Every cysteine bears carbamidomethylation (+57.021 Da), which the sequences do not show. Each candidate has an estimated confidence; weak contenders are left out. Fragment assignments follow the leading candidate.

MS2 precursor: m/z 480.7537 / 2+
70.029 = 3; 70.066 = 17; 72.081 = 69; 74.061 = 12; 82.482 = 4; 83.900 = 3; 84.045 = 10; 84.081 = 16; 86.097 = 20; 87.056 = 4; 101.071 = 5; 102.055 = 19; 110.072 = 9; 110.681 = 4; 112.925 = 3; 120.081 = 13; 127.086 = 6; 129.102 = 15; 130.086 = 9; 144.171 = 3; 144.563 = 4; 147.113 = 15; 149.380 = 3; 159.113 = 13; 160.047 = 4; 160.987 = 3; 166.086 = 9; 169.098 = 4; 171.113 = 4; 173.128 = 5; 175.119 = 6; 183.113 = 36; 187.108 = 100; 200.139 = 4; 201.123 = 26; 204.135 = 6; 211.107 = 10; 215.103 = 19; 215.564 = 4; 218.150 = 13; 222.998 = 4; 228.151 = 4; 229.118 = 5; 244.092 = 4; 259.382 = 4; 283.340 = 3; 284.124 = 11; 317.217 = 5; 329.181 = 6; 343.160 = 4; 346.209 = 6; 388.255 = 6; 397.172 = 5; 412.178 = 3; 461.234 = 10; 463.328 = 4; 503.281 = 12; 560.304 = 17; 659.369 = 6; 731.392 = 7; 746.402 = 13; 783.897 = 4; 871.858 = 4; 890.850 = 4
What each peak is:
147.113 → y1 +K
218.150 → y2 +A
346.209 → y3 +Q
461.234 → y4 +D
560.304 → y5 +V
659.369 → y6 +V
746.402 → y7 +S
215.103 → b2 +DV
129.102 → y1-H2O
130.086 → y1-NH3
200.139 → y2-H2O
201.123 → y2-NH3
329.181 → y3-NH3
284.124 → b3-H2O
187.108 → a2
244.092 → int. DQ
343.160 → int. VDQ
72.081 → imm V
84.045 → imm Q-NH3
84.081 → imm K-NH3
101.071 → imm Q
Best match: DVSVVDQAK 0.99
Precursor mass error: +0.5 ppm; Intensity explained: 56%; Protein: phosphopyruvate hydratase (eno1a, A0A8C4NVU4); Residues: 81-89; Neutral mass: 959.493 Da; Order taken from the database: D1-V2

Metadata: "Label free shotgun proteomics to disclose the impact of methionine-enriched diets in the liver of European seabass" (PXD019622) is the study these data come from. This sample is of Dicentrarchus labrax origin. European seabass juveniles were fed plant-based diets with four dietary methionine levels (0.77%, 1%, 1.36% and 1.66% w/w; 1% is the reference diet) for 85 days in triplicate tanks. Liver proteomes of three fish per tank (nine per diet) were compared by label-free shotgun proteomics to assess the hepatic response to methionine supplementation. Conditions of this sample: material: liver; time: 85 days of feeding. The digesting enzyme was trypsin. Measurements were performed with Q Exactive as the instrument.